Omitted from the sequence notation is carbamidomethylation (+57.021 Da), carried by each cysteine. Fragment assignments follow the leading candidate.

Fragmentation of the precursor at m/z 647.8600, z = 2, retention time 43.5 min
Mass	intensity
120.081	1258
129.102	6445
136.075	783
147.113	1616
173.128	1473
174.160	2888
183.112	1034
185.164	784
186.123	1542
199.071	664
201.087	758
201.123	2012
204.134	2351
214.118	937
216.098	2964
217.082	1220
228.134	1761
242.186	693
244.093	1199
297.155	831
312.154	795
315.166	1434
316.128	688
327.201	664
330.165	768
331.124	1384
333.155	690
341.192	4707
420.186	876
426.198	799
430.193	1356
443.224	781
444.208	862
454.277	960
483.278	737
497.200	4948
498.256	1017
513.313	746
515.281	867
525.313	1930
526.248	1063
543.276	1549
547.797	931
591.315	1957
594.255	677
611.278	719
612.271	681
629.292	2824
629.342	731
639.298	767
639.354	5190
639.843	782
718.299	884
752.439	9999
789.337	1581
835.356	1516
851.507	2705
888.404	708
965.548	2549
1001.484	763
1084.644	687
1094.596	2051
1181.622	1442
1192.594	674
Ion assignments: 129.10: y1-H2O; 147.11: y1; 173.13: a2; 183.11: b2-H2O; 186.12: y2-H2O; 199.07: internal SE-H2O; 201.12: b2; 204.13: y2; 214.12: internal NV; 216.10: internal EN-CO; 217.08: internal SE; 228.13: internal IN; 244.09: internal EN; 312.15: b3-H2O; 327.20: internal NVI; 330.17: b3; 331.12: internal SEN; 341.19: y3; 426.20: b4-H2O; 430.19: internal SENV; 444.21: b4; 454.28: y4; 483.28: y9(2+); 515.28: a5; 525.31: y5; 526.25: b5-NH3; 543.28: b5; 547.80: y10(2+); 591.32: y11(2+); 639.35: y6; 752.44: y7; 851.51: y8; 965.55: y9; 1094.60: y10; 1181.62: y11
Best match: LSENVINALHGK (0.99)
Modifications: none
Molecular formula: C56H95N17O18
Calculated mass: 1293.7041 Da
Bond coverage: 11 of 11
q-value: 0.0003
Precursor neutral mass: 1293.705 Da

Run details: The analysed material came from Candida albicans. Recorded for this sample: strain: SC5314; material: biofilm-derived extracellular vesicles; medium: RPMI 1640 with HEPES; time: 48 h biofilm growth. Proteolytic enzyme: trypsin. Spectra were acquired on Q Exactive HF.